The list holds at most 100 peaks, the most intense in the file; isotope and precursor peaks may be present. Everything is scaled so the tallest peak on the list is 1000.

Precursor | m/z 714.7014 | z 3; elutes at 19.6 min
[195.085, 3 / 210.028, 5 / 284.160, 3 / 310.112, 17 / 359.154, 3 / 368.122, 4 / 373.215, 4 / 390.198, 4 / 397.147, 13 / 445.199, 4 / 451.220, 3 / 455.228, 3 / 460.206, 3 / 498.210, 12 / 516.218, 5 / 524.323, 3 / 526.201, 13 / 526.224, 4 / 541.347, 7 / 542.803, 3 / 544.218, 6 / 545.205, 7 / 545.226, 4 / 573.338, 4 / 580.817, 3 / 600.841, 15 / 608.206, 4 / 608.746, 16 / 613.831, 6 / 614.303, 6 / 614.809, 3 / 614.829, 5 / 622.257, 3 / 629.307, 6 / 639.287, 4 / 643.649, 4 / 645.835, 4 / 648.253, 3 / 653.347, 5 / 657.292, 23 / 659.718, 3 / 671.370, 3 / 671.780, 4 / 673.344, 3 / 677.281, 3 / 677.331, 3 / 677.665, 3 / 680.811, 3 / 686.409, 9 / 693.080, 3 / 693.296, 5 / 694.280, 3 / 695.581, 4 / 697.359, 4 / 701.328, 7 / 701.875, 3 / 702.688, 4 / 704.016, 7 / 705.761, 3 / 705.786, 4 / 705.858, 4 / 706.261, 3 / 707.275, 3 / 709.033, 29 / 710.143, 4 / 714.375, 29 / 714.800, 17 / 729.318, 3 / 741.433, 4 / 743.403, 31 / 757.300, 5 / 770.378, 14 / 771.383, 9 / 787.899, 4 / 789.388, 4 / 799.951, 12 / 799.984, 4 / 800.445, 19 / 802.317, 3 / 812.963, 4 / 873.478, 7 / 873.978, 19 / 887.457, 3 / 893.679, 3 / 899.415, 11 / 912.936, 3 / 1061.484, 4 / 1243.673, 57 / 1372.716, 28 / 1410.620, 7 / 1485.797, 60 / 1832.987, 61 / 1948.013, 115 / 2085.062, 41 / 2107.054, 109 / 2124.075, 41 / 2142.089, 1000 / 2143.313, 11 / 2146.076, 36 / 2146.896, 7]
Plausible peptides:
1. GHDSFLLEPELYAEPIRR (0.90)
Chemical formula: C97H148N26O29
Theoretical neutral mass: 2141.0906 Da
Share of listed intensity explained: 74%
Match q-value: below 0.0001
Protein: Homoserine O-acetyltransferase (metXA, B2ULH3)
Protein's organism: Akkermansia muciniphila
Observed mass: 2141.082 Da
Stretches of unproven order: P9-Y12, A13-E14, P15-R18
Matched peaks: b2 = 195.09 | b3 = 310.11 | b4 = 397.15 | a5 = 516.22 | y4-NH3 = 524.32 | b5-H2O = 526.20 | y4 = 541.35 | b5 = 544.22 | b5 isotope = 545.23 | y10-NH3^2+ = 613.83 | b6-H2O = 639.29 | b6 = 657.29 | b12^2+ = 701.33 | precursor-NH3^3+ = 709.03 | y6 = 741.43 | y12^2+ = 743.40 | b7 = 770.38 | b7 isotope = 771.38 | y13^2+ = 799.95 | y14^2+ = 873.48 | y7-NH3 = 887.46 | b8 = 899.42 | y10 = 1243.67 | y11 = 1372.72 | y12 = 1485.80 | y15 = 1832.99 | y16 = 1948.01 | y17 = 2085.06 | precursor = 2142.09

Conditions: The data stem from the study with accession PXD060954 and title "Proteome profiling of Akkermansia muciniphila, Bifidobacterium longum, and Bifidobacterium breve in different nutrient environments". The sample material stems from Akkermansia muciniphila ATCC BAA-835. Experimental condition: strain: ATCC BAA-835; treatment: monoculture; medium: BHI base medium; material: cell pellet; time: 24 h. The proteins had been digested by trypsin. The instrument in this experiment was timsTOF Pro.